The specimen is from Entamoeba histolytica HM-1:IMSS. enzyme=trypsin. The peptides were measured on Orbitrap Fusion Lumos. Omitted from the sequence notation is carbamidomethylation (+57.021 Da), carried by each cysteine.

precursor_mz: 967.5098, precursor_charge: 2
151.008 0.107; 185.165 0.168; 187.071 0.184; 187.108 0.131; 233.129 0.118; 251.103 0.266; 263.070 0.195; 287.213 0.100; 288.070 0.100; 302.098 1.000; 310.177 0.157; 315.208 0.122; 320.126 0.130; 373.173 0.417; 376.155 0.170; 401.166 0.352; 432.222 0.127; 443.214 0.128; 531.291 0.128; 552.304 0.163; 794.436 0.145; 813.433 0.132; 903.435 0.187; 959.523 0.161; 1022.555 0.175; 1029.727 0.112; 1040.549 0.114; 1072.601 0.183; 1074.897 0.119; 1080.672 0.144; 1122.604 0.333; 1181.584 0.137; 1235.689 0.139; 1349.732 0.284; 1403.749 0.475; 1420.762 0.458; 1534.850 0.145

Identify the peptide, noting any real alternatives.
ADDVIANLNLTLEELYK [high, 99%]

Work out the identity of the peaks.
187.071 -> b2+, 302.098 -> b3+, 310.177 -> y2+, 373.173 -> a4+, 401.166 -> b4+, 443.214 -> internal DDVI, 552.304 -> y4+, 794.436 -> y6+, 1122.604 -> y9+, 1235.689 -> y10+, 1349.732 -> y11+, 1403.749 -> y12-NH3+, 1420.762 -> y12+

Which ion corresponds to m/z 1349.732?
m/z 1349.732 corresponds to y11+, i.e. the last 11 residues (NLNLTLEELYK), charge 1+.